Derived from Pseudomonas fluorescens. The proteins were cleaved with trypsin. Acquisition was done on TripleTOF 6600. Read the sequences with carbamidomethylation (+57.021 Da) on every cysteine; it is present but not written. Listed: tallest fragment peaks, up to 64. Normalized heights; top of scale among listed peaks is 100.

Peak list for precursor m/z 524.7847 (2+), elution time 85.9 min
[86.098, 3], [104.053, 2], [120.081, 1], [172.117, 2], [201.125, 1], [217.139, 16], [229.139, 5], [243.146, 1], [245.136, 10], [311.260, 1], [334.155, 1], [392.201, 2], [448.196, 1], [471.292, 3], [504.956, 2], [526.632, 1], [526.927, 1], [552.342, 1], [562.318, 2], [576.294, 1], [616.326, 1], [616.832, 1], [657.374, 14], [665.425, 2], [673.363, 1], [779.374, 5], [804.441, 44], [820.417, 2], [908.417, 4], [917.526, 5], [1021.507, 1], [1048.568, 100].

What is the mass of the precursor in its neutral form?
Take the m/z, subtract 1.00728, multiply what remains by 2, and you get 1047.555 Da.

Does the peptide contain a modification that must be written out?
Negative.

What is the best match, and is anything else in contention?
MLFWNKPL
Estimated probability: 99%
Other contenders: n/a

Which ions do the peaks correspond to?
86.098 [immonium L/I]; 104.053 [immonium M]; 120.081 [immonium F]; 217.139 [a2]; 243.146 [int. NK]; 245.136 [b2]; 334.155 [int. FW]; 392.201 [b3]; 448.196 [int. FWN]; 471.292 [y4]; 576.294 [int. FWNK]; 657.374 [y5]; 804.441 [y6]; 820.417 [b6]; 917.526 [y7]; 1048.568 [parent]